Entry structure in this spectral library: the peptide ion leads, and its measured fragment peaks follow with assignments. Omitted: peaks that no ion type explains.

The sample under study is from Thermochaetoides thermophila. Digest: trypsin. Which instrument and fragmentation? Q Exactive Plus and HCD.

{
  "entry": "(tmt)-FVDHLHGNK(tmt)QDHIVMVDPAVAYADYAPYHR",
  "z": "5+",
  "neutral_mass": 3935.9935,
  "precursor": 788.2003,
  "peaks": [[110.071,115,"imm H"],[120.081,115,"imm F"],[136.075,410,"imm Y"],[169.096,76,"internal PA"],[175.119,130,"y1"],[207.112,98,"internal AY-CO"],[230.169,256,"intact tag"],[235.107,84,"internal AY"],[268.165,45,"internal PAV"],[286.650,69,"y4++"],[350.134,58,"internal YAD"],[475.242,41,"y3"],[555.267,57,"y4-NH3"],[572.292,339,"y4"],[583.985,72,"b11+++"],[591.335,119,"b3"],[629.671,193,"b12+++"],[630.005,290,"b12+++ iso1"],[643.329,229,"y5"],[667.367,262,"b13+++"],[700.388,343,"b14+++"],[728.392,58,"b4"],[744.070,240,"b15+++"],[777.092,178,"b16+++"],[806.392,301,"y6"],[815.433,999,"b17+++"],[841.472,55,"b5"],[847.785,139,"b18+++"],[871.463,368,"b19+++"],[875.476,161,"b11++"],[904.487,55,"b20+++"],[921.418,327,"y7"],[944.007,43,"b12++"],[978.537,49,"b6"],[992.455,350,"y8"],[1115.596,47,"b15++"],[1155.516,207,"y9"],[1222.641,109,"b17++"],[1226.554,149,"y10"]]
}
Match confidence: 99%